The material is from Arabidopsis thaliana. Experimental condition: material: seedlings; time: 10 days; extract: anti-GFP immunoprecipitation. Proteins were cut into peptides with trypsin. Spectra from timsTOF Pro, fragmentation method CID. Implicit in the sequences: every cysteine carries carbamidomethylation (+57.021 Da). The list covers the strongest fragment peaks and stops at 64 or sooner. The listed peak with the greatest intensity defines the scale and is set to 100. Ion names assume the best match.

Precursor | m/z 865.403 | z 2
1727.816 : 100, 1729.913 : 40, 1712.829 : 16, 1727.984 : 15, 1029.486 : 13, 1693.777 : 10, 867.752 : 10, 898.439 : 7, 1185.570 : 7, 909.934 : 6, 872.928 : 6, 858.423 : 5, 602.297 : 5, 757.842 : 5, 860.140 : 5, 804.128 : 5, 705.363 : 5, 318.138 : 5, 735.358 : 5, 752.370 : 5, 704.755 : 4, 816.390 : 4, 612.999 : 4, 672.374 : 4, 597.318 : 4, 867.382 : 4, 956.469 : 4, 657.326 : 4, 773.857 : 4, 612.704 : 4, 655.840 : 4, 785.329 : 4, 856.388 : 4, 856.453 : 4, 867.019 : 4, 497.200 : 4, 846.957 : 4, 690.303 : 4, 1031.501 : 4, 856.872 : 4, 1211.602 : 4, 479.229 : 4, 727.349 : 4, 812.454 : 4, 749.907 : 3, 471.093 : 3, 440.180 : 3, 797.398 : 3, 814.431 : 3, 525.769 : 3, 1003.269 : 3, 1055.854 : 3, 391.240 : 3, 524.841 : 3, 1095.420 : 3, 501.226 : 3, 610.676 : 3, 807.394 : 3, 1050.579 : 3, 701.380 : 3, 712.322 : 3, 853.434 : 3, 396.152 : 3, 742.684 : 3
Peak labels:
* 898.439 = y8
* 1029.486 = y9 +M
* 1185.570 = y11 +GV
* 479.229 = y4-NH3
* 856.388 = precursor-H2O^2
Ranked matches: {"VQTESGVMTAETGTYR": "low"}